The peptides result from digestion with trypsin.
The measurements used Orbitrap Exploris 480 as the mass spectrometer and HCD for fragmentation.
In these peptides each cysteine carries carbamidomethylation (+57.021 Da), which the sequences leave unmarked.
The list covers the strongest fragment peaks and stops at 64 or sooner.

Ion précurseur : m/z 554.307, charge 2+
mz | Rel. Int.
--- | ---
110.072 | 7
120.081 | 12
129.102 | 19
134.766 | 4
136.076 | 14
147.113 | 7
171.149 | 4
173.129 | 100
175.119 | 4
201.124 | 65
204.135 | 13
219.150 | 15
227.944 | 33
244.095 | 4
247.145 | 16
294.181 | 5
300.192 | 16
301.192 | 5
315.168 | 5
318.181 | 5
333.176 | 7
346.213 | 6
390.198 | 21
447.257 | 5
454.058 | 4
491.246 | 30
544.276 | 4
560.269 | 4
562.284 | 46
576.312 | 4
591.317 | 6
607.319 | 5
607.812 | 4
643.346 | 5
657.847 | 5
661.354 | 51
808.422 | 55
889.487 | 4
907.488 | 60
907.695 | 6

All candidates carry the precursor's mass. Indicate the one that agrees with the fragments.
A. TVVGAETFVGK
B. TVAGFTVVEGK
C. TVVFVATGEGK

The answer is C, TVVFVATGEGK. b and y ions with a match: 6 for A, 5 for B and 12 for C.

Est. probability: 99%
What each peak is:
147.11 → y1
204.14 → y2
333.18 → y3
390.20 → y4
491.25 → y5
562.28 → y6
661.35 → y7
808.42 → y8
907.49 → y9
201.12 → b2
300.19 → b3
447.26 → b4
129.10 → y1-H2O
315.17 → y3-H2O
544.28 → y6-H2O
643.35 → y7-H2O
889.49 → y9-H2O
173.13 → a2
219.15 → VF-CO internal
244.10 → GEG internal
247.15 → VF internal
318.18 → FVA internal
346.21 → VVF internal
120.08 → imm(F)